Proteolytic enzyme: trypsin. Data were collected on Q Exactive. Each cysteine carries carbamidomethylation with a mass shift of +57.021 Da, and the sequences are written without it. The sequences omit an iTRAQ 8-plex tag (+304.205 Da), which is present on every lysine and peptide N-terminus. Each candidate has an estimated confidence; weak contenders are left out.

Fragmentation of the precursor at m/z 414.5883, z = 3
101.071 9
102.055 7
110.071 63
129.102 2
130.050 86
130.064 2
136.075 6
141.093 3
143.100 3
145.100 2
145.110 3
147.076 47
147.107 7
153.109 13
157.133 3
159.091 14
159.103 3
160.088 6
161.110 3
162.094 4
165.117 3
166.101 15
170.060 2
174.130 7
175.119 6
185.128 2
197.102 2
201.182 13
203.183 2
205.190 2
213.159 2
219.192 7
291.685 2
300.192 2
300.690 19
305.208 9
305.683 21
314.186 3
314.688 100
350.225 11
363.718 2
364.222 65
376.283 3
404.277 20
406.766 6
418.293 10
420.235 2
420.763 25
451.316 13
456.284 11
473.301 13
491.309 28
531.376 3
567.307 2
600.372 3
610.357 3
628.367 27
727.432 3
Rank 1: VSHVLAALQ
Reliability: 99%
Lower-ranked matches: none
Chemical formula: C49[13C]7H96N15[15N]O15; Calculated monoisotopic mass: 1240.7446 Da; Mass error: -1.3 ppm; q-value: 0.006; Cleavage: one end was not made by the enzyme; Order not shown by the fragments: A7-L8
Fragment ions: 101.071 is imm(Q), 110.071 is imm(H), 130.050 is y1-NH3, 147.076 is y1, 157.133 is internal-LA-CO, 185.128 is internal-LA, 213.159 is internal-VL, 305.208 is tag ion, 305.683 is b3-H2O++, 314.688 is b3++, 364.222 is b4++, 376.283 is a1, 404.277 is b1, 420.763 is b5++, 456.284 is b6++, 473.301 is b2-H2O, 491.309 is b2, 600.372 is a3, 610.357 is b3-H2O, 628.367 is b3, 727.432 is b4